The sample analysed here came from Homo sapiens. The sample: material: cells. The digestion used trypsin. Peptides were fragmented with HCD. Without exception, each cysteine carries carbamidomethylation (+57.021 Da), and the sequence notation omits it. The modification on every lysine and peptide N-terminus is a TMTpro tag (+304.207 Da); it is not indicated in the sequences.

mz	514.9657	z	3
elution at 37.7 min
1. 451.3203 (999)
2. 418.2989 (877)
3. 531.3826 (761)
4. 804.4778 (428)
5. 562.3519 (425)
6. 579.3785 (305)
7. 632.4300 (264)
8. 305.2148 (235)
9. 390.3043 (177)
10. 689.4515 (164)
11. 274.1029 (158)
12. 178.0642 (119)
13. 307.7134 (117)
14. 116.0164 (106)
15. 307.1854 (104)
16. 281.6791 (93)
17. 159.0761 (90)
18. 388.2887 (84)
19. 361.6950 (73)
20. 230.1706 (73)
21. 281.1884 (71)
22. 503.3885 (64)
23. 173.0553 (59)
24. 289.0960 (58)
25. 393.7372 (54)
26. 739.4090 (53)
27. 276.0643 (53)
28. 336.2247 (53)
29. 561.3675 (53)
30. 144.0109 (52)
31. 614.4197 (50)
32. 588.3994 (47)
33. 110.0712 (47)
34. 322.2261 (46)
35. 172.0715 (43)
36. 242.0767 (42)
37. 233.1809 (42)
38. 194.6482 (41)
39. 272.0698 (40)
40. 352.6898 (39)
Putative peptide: LLTGDCQK (confidence 0.99)
Formula: C54[13C]14H117N13[15N]4O20S; Theoretical neutral mass: 1541.8733 Da; Error: +1.3 ppm; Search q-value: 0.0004; Neutral mass: 1541.875 Da
Fragment ions: 159.0761 is TG internal | 173.0553 is GD internal | 274.1029 is TGD internal | 276.0643 is DC internal | 281.6791 is y2-NH3++ | 289.0960 is CQ internal | 305.2148 is intact tag | 361.6950 is y3-NH3++ | 390.3043 is a1+ | 418.2989 is b1+ | 451.3203 is y1+ | 503.3885 is a2+ | 531.3826 is b2+ | 561.3675 is y2-H2O+ | 562.3519 is y2-NH3+ | 579.3785 is y2+ | 614.4197 is b3-H2O+ | 632.4300 is b3+ | 689.4515 is b4+ | 739.4090 is y3+ | 804.4778 is b5+